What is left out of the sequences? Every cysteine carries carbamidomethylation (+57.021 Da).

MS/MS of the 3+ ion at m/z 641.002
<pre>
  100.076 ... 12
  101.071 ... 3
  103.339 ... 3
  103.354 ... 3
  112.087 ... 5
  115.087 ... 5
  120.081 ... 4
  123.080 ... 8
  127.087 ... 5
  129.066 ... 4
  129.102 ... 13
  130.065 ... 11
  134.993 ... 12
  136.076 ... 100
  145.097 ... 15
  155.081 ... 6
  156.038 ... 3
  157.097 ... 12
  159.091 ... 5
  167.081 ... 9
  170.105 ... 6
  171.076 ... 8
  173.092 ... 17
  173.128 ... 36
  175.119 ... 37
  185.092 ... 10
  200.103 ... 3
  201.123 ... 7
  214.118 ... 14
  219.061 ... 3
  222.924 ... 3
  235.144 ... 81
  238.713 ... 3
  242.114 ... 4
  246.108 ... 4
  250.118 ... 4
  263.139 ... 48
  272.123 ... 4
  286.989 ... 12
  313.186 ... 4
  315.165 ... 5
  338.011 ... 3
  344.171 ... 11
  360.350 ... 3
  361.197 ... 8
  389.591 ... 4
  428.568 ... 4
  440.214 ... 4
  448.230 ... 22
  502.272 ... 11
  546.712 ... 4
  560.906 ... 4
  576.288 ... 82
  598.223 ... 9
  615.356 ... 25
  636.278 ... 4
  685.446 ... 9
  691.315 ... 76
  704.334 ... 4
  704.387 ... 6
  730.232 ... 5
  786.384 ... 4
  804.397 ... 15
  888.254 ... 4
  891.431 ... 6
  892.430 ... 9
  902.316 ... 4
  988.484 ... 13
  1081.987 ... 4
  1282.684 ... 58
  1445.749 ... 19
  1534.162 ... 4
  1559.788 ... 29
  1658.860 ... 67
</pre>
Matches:
1. YVVNYPGAEQDLQIRR (confidence 0.90)
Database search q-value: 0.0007
Annotation:
101.071 → Q immonium
112.087 → R-NH3 immonium
127.087 → int PG-CO
129.066 → int GA
136.076 → Y immonium
155.081 → int PG
175.119 → y1
214.118 → int VN
235.144 → a2
263.139 → b2
313.186 → int VVN
685.446 → y5
1282.684 → y11
1445.749 → y12
1559.788 → y13
1658.860 → y14

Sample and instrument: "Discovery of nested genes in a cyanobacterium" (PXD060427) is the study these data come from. Source species: Synechocystis sp. PCC 6803. Sample details: strain: PCC 6803 wild type; material: cells; genotype: wild type carrying rhamnose-inducible FLAG-tagged protein plasmid; medium: CD medium, high-density cultivation; time: 24 h after rhamnose induction; extract: anti-FLAG co-immunoprecipitation eluate. The digest was prepared with trypsin. The mass spectrometer was Q Exactive HF. Note that fragments of known charge are reported as if singly charged.